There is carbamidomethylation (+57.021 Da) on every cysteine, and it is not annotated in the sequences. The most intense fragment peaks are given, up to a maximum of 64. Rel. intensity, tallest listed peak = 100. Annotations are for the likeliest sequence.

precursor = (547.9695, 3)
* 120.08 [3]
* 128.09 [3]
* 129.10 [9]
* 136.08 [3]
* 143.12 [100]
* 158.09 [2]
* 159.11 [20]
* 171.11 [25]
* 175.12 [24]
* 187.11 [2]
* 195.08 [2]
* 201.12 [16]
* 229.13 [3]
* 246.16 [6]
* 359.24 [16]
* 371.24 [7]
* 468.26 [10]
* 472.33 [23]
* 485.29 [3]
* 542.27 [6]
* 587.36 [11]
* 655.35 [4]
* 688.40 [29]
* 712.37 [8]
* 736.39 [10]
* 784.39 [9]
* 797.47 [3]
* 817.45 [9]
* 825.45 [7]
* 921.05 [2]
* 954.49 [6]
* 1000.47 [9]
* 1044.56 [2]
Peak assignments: 175.12 (y1 +R); 246.16 (y2 +A); 359.24 (y3 +L); 472.33 (y4 +I); 587.36 (y5 +D); 688.40 (y6 +T); 817.45 (y7 +E); 1044.56 (y9 +NL); 736.39 (y13^2+); 171.11 (b2 +AV); 712.37 (b7); 825.45 (b8 +L); 954.49 (b9 +E); 158.09 (y1-NH3); 229.13 (y2-NH3); 143.12 (a2)
Possible identities:
- AVGDRVNLETDILAR - 99%
Mods: none
Elemental formula: C69H120N22O24
Explained intensity: 72%
Cleavages seen: 10 of 14
Precursor neutral mass: 1640.887 Da

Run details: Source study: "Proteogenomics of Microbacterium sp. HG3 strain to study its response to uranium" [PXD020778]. In terms of species, the sample is from Microbacterium sp. Proteins were separated by SDS-PAGE, gel bands were excised and digested with trypsin, and peptides were analysed by nanoLC-MS/MS with a 180-min gradient on a Q Exactive HF. Recorded for this sample: strain: HG3. Digestion protease: trypsin. These spectra were measured on Q Exactive HF.